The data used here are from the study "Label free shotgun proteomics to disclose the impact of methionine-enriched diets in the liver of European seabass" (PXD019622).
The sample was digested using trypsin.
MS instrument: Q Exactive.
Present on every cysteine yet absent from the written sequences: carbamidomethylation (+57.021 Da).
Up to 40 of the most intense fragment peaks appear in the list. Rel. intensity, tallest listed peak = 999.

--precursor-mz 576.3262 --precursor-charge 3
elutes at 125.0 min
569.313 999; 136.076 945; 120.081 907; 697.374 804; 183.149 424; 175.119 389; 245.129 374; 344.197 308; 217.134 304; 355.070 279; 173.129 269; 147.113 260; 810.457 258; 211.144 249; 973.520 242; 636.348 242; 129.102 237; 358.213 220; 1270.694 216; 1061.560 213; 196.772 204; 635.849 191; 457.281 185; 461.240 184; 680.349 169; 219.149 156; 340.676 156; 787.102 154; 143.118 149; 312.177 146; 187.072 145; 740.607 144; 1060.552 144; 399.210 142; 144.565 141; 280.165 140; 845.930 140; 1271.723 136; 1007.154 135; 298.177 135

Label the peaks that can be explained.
{"175.119": "y1", "312.177": "y2", "399.210": "y3", "569.313": "y5", "697.374": "y6", "810.457": "y7", "973.520": "y8", "1060.552": "y9", "1270.694": "y11", "635.849": "y11++", "211.144": "b2", "358.213": "b3", "457.281": "b4", "680.349": "y6-NH3", "340.676": "y6-NH3++", "183.149": "a2", "217.134": "int. PF-CO", "245.129": "int. PF", "280.165": "int. PLS-H2O", "298.177": "int. PLS", "344.197": "int. PFV", "461.240": "int. PLSY", "120.081": "Imm-F", "136.076": "Imm-Y", "636.348": "y11++ iso1"}

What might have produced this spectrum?
LPFVPLSYIQGLSHR 0.99